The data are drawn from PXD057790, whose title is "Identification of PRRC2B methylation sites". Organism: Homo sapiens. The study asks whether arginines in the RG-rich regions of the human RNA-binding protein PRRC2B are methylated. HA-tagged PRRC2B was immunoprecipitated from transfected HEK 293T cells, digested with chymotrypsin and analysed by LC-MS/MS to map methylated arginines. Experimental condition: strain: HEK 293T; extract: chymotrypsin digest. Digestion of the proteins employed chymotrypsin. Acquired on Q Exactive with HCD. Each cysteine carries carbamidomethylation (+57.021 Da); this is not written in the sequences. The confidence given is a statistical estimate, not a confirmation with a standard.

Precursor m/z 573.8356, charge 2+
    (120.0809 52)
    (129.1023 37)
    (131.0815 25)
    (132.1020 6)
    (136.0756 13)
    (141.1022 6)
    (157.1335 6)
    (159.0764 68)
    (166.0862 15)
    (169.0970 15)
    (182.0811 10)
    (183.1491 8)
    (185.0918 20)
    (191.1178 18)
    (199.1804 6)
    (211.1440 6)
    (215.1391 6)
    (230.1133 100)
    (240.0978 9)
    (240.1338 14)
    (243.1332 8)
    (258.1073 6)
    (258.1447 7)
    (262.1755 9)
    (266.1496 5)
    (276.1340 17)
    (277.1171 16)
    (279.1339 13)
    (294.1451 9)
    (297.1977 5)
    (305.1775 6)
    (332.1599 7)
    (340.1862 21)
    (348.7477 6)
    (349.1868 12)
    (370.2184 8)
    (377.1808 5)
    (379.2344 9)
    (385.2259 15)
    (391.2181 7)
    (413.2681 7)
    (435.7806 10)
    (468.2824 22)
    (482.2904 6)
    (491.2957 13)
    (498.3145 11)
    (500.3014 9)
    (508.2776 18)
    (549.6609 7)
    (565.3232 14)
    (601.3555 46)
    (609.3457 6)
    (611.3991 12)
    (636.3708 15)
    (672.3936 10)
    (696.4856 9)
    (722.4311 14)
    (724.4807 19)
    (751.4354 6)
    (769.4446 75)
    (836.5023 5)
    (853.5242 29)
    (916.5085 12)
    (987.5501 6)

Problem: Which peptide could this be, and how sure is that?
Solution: RNVKLLEQF [secure]

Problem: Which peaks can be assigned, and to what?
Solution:
* 120.08 = Imm-F
* 166.09 = y1
* 276.13 = y2-H2O
* 277.12 = y2-NH3
* 294.15 = y2
* 297.20 = b5-H2O^2
* 370.22 = b3
* 482.29 = b8-H2O^2
* 491.30 = b8^2
* 498.31 = b4
* 565.32 = p-NH3^2
* 611.40 = b5
* 696.49 = a6
* 724.48 = b6
* 836.50 = b7-NH3
* 853.52 = b7

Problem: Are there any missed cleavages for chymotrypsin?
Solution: Cleavage did not occur after L5 and L6; the total is 2.

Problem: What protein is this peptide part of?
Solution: Small ribosomal subunit protein mS40 (MRPS18B, Q9Y676), residues 118 to 126.

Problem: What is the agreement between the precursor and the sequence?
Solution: The mass error is +0.8 ppm, as the calculated m/z is 573.8351.

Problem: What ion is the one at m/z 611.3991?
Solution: m/z 611.3991 is b5: the first 5 residues (RNVKL), charge 1+.